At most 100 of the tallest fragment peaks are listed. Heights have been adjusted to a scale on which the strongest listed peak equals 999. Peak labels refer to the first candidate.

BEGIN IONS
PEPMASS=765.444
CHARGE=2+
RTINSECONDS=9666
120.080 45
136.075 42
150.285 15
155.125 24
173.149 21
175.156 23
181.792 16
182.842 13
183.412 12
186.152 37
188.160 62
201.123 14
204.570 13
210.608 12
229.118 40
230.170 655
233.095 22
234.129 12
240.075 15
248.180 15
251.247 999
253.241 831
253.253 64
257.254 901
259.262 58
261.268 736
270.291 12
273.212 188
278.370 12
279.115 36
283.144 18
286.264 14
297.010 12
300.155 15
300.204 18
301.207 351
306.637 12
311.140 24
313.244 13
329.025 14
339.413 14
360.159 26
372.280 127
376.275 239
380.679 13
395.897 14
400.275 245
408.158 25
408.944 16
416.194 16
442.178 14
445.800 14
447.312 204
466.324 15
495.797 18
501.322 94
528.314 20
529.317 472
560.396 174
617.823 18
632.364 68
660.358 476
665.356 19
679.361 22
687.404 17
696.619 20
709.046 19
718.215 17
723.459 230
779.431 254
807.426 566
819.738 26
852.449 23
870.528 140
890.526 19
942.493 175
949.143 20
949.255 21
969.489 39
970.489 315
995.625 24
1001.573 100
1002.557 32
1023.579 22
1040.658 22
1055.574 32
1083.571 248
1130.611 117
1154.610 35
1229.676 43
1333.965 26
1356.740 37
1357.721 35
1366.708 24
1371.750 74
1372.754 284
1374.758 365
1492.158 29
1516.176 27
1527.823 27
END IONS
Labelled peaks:
230.170  tag ion
807.426  b_5
660.358  b_4
529.317  b_3
301.207  b_1
970.489  b_6
779.431  a_5
1083.571  b_7
400.275  b_2
376.275  y_1
723.459  y_4
447.312  y_2
273.212  a_1
942.493  a_6
560.396  y_3
870.528  y_5
372.280  a_2
1130.611  y_7
1001.573  y_6
501.322  a_3
632.364  a_4
120.080  Imm-F
1229.676  y_8
136.075  Imm-Y
1154.610  b_8
1055.574  a_7
360.159  internal VEM
408.158  internal EMF
442.178  internal MFY
Assignment: [+229.1629]-AVEMFYLAK[+229.1629] (99%)
Modified residues: a TMT 6/10/11-plex tag on the N-terminus and a TMT 6/10/11-plex tag on K9
Explained intensity: 50%
Precursor neutral mass: 1528.873 Da
Order not fixed by the main ion series: none

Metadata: Organism: Mytilus galloprovincialis. Sample conditions: run type: fraction series; material: gills; mixed conditions: control, solvent control (acetone) and TDCPP 10 µg/L at 7 and 28 days; extract: high pH reversed-phase peptide fraction; fraction: fraction 7. Enzyme: trypsin. Instrument | LTQ Orbitrap Elite.